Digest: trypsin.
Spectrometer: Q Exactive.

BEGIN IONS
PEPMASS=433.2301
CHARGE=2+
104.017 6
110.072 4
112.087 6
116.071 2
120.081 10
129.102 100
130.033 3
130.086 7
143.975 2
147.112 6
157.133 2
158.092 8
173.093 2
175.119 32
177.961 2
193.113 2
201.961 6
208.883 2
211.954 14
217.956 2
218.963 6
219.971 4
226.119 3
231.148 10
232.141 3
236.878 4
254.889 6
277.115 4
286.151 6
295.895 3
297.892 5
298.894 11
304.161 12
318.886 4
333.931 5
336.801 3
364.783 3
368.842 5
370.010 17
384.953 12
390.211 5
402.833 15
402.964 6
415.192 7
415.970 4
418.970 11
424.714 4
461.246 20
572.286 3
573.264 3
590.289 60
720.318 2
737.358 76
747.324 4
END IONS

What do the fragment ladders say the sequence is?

The precursor appears at m/z 433.2301 with charge 2+; its neutral mass is 864.446 Da.

y series, read from the C-terminus, starting from water plus a proton (19.018):
y1 175.119: +156.101 = R
y3 390.211: +215.092 = a gap (could be N + T, or Q + S, in either order)
y4 461.246: +71.035 = A
y5 590.289: +129.043 = E
y6 737.358: +147.069 = F
Final y -> MH+: 128.09 = K

Putting the steps together: KFEA{215.092}R. This is not a full sequence.

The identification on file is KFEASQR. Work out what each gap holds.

The gap of 215.092 is SQ, calculated 215.091.
Calculated mass 864.445 Da; observed 864.446 Da.

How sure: secure, 99%
Peak labels: 175.119 = y1; 390.211 = y3; 461.246 = y4; 590.289 = y5; 737.358 = y6; 158.092 = y1-NH3; 286.151 = y2-NH3; 573.264 = y5-NH3; 424.714 = precursor-NH3 2+; 112.087 = immonium R-NH3; 120.081 = immonium F